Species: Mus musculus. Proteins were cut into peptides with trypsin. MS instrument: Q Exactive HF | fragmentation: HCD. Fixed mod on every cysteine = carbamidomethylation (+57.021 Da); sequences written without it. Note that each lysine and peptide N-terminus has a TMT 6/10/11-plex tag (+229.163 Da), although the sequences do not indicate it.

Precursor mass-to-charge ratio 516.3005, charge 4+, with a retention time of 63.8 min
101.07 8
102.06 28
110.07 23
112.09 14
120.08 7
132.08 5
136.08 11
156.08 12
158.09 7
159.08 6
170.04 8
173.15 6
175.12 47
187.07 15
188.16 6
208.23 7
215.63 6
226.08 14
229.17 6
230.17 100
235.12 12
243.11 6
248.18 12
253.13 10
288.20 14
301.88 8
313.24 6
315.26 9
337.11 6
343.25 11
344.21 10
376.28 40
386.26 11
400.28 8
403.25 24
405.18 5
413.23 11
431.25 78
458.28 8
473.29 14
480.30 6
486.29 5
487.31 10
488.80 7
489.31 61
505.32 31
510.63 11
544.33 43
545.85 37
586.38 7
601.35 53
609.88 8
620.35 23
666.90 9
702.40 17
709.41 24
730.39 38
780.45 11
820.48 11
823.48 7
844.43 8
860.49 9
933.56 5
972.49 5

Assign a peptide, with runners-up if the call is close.
GGSLGENQIKDEK - secure, 99%

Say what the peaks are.
230.17 -> intact tag, 431.25 -> b(3), 489.31 -> y(4) 2+, 601.35 -> b(5), 544.33 -> b(4), 376.28 -> y(1), 730.39 -> b(6), 545.85 -> y(5) 2+, 505.32 -> y(2), 102.06 -> immonium E, 403.25 -> a(3), 620.35 -> y(3), 702.40 -> a(6), 187.07 -> int GE, 473.29 -> int KD, 413.23 -> b(3)-H2O, 487.31 -> y(2)-H2O, 344.21 -> b(2), 666.90 -> y(7) 2+, 844.43 -> b(7), 101.07 -> immonium Q, 609.88 -> y(6) 2+, 586.38 -> int IKD, 243.11 -> int NQ, 480.30 -> y(4)-H2O 2+, 159.08 -> int GE-CO, 972.49 -> b(8)

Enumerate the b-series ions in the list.
b2, b3, b4, b5, b6, b7 and b8.

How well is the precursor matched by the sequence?
m/z (calc) = 516.2991; error = +2.6 ppm.

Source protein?
Caldesmon 1 (Cald1, E9QA16), residues 198 to 210.

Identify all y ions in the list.
y1, y2, y3, y4, y5, y6 and y7.